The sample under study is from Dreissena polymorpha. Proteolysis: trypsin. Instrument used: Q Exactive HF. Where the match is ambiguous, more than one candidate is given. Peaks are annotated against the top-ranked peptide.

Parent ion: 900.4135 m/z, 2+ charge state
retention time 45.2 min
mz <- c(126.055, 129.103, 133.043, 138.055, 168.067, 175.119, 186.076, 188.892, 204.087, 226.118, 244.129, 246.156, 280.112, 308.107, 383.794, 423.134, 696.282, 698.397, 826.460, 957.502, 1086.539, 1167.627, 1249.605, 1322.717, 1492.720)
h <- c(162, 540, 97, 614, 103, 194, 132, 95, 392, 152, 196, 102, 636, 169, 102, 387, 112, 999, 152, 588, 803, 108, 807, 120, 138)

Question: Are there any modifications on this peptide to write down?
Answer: Yes - carbamidomethylation on C1.

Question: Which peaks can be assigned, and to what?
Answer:
m/z 133.043: a1
m/z 175.119: y1
m/z 226.118: internal-QP
m/z 244.129: internal-DK
m/z 246.156: y2
m/z 280.112: a2
m/z 308.107: b2
m/z 423.134: b3
m/z 696.282: b5-H2O
m/z 698.397: y6
m/z 826.460: y7
m/z 957.502: y8
m/z 1086.539: y9
m/z 1249.605: y10
m/z 1492.720: y12

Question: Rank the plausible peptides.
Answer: C(cam)FDKYEMQPNLQAR
Confidence: secure

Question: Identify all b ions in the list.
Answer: b2 and b3.